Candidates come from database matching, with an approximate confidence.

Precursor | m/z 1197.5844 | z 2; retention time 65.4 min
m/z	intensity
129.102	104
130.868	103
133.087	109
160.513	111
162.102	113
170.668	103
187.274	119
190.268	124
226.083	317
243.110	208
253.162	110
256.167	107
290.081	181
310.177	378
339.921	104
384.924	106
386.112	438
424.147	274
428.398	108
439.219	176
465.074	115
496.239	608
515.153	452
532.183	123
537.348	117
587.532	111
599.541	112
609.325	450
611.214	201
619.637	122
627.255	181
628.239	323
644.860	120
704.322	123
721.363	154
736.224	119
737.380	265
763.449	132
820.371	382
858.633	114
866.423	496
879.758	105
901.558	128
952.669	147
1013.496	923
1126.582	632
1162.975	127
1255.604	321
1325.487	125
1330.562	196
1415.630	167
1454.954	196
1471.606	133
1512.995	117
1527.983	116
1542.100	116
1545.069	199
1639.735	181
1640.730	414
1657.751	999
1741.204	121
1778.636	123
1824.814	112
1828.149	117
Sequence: [Carbamyl]-PQNLIKQNC[Carbamidomethyl]ELFEQLGEYK, probability 85%
Modified residues: carbamylation on the N-terminus and carbamidomethylation on C9 | Molecular formula: C105H164N28O34S | Intensity explained: 50% | Bonds covered: 11 of 18 | Protein match: Albumin (ALB, P02768) | Protein's organism: Homo sapiens | Neutral mass: 2393.154 Da
Marked peaks:
y1-H2O 129.102
int QN 243.110
int C[Carbamidomethyl]E 290.081
y2 310.177
y3 439.219
y4 496.239
int QNC[Carbamidomethyl]E 532.183
b5 609.325
y6 737.380
y13-H2O^2 820.371
y7 866.423
y8 1013.496
y9 1126.582
y10 1255.604
y11 1415.630
y13-H2O 1639.735
y13-NH3 1640.730
y13 1657.751

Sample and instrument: Source species: Homo sapiens. Conditions of this sample: clinical group: histologically normal; time: adult; material: urinary bladder; extract: basic reversed-phase peptide fractionation; method: basic reversed-phase fractionation, LTQ Orbitrap Elite; fraction: 06. Fragmentation | HCD.